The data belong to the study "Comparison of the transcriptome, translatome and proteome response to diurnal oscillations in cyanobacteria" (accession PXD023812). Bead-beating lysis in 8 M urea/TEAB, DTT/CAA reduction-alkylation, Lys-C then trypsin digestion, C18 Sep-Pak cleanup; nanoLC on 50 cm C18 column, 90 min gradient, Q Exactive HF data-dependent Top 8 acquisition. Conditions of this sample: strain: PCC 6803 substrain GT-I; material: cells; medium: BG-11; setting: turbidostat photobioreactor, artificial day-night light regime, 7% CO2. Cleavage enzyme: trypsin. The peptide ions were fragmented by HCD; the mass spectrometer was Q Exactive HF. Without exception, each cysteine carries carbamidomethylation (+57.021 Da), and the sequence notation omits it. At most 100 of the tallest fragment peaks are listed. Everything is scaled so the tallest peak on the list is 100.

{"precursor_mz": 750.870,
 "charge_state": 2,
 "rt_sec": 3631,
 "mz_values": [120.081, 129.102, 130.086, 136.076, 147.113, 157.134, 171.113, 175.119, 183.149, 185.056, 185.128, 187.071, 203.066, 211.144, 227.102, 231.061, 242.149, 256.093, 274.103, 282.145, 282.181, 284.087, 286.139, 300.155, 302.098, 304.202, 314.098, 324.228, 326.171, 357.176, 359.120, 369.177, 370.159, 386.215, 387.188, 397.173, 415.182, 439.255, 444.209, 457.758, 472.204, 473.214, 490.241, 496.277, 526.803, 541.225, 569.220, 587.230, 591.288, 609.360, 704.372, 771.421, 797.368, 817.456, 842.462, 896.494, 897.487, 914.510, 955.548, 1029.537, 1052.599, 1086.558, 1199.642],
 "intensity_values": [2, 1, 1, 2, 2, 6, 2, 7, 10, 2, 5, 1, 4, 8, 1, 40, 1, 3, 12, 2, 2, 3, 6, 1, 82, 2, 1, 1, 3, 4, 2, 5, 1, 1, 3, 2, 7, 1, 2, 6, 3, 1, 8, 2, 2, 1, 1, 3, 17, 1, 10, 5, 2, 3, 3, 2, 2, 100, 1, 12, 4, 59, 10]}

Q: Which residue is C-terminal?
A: Residue: arginine (R).

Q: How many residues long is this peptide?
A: A total of 13 residues.

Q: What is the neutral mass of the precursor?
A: The m/z less the proton mass (1.00728), all multiplied by 2, is 1499.725 Da.

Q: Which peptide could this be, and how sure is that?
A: DDALGDPLLTWER
Confidence: 0.99

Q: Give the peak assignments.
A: 157.13 [int. AL-CO] | 171.11 [int. LG] | 175.12 [y1] | 183.15 [int. PL-CO] | 185.13 [int. AL] | 187.07 [int. DA] | 203.07 [a2] | 211.14 [int. PL] | 231.06 [b2] | 242.15 [int. ALG] | 274.10 [a3] | 284.09 [b3-H2O] | 286.14 [int. LGD] | 300.16 [int. DAL] | 302.10 [b3] | 324.23 [int. PLL] | 326.17 [int. DPL] | 357.18 [int. DALG] | 387.19 [a4] | 397.17 [b4-H2O] | 415.18 [b4] | 439.26 [int. DPLL] | 444.21 [a5] | 457.76 [y7^2] | 472.20 [b5] | 473.21 [y3-NH3] | 490.24 [y3] | 569.22 [b6-H2O] | 587.23 [b6] | 591.29 [y4] | 704.37 [y5] | 797.37 [b8] | 817.46 [y6] | 896.49 [y7-H2O] | 897.49 [y7-NH3] | 914.51 [y7] | 1029.54 [y8] | 1086.56 [y9] | 1199.64 [y10]

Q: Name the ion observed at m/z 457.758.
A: You are looking at y7^2 at m/z 457.758, which corresponds to the last 7 residues (PLLTWER), charge 2+.